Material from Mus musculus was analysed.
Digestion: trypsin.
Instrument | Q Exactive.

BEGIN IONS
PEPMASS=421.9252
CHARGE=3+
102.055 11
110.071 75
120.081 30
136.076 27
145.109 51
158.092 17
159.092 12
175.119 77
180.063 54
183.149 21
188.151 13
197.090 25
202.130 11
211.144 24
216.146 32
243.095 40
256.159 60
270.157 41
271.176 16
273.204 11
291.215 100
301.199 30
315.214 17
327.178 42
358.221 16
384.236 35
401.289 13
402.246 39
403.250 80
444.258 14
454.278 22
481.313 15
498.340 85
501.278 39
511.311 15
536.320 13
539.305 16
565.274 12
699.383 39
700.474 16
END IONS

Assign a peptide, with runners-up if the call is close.
(+144.10)-GVTHNIPLLR (confidence 99%)

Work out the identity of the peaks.
110.07 -> Imm-H, 145.11 -> cleaved tag, 158.09 -> y1-NH3, 175.12 -> y1, 183.15 -> internal-IP-CO, 202.13 -> b1, 211.14 -> internal-IP, 270.16 -> b4++, 271.18 -> y2-NH3, 273.20 -> a2, 301.20 -> b2, 327.18 -> b5++, 384.24 -> b3-H2O, 401.29 -> y3, 402.25 -> b3, 481.31 -> y4-NH3, 498.34 -> y4, 511.31 -> a4, 536.32 -> b9-H2O++, 539.31 -> b4